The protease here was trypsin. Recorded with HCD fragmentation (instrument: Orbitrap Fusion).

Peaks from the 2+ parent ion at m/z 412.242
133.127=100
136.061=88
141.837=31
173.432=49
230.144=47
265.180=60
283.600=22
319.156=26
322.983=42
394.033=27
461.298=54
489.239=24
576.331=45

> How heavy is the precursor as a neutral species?
In daltons, 822.469, from (m/z − 1.00728) × 2.

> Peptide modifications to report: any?
Yes. To be listed: a SILAC label on K2 and a SILAC label on K7.

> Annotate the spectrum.
265.180 -> y2 +NK(+4.03) | 461.298 -> y4 +PV | 576.331 -> y5 +D | 133.127 -> y1-18 | 230.144 -> b2-18

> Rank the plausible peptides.
DK(+4.03)DPVNK(+4.03) (confidence 99%)

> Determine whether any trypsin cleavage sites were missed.
No missed sites.

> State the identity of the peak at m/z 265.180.
Ion y2 is the peak at m/z 265.180: the last 2 residues (NK), charge 1+.